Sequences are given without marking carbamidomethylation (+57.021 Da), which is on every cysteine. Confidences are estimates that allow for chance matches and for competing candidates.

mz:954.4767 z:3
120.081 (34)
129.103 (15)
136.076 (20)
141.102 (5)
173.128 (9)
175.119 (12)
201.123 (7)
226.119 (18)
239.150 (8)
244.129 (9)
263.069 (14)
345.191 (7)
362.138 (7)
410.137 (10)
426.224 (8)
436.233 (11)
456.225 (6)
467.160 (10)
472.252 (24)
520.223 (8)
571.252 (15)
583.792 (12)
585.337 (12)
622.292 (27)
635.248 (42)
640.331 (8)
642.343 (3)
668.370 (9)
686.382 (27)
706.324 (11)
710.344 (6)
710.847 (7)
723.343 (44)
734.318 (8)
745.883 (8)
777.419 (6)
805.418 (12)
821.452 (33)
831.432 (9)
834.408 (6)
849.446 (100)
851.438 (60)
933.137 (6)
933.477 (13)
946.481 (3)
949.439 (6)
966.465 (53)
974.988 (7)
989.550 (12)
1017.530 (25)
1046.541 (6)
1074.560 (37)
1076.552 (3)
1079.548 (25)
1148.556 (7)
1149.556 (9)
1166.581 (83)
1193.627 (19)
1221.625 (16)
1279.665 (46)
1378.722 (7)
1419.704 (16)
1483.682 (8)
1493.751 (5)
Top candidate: VRTDITYPAGFM[Oxidation]DVISIDKTGENFR, 99%
Mods: oxidation on M12
Monoisotopic mass: 2860.4065 Da
Explained intensity: 87%
Protein match: Small ribosomal subunit protein eS4, X isoform (RPS4X, P62701)
Taxon: Homo sapiens
Observed mass: 2860.408 Da
Residues the ladder does not order: V1-D4, P8-A9, G21-E22, N23-F24
Ions assigned: 849.446 (b7), 1166.581 (y10), 851.438 (y7), 966.465 (y8), 1279.665 (y11), 723.343 (y6), 635.248 (PAGFM[Oxidation]D internal), 1074.560 (b10), 120.081 (b2-NH3^2), 821.452 (a7), 622.292 (y5), 686.382 (b6), 1017.530 (b9), 1079.548 (y9), 472.252 (b4), 136.076 (imm. Y), 1193.627 (a11), 226.119 (PAG internal), 1221.625 (b11), 263.069 (M[Oxidation]D internal), 933.477 (precursor-CH4SO^3 M+1), 585.337 (b5), 175.119 (y1), 583.792 (y10^2), 436.233 (y3), 706.324 (y6-NH3), 410.137 (FM[Oxidation]D internal), 467.160 (GFM[Oxidation]D internal), 668.370 (b6-H2O), 1149.556 (y10-NH3), 173.128 (IS-CO internal), 244.129 (DK internal), 831.432 (b7-H2O), 520.223 (PAGFM[Oxidation] internal), 640.331 (y11^2), 426.224 (y7^2), 1483.682 (b13), 239.150 (b2-NH3), 201.123 (IS internal), 1378.722 (y12), 362.138 (M[Oxidation]DV internal), 1148.556 (y10-H2O), 949.439 (y8-NH3), 933.137 (precursor-CH4SO^3), 834.408 (y7-NH3), 1493.751 (y13)

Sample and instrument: Organism: Homo sapiens. Conditions of this sample: strain: HUVEC (primary human umbilical vein endothelial cells); material: endothelial cells; treatment: interleukin 1-beta; extract: nuclear protein fraction; method: label-free DDA, Q Exactive. Peptides were generated by digestion with trypsin. Fragmentation mode: HCD.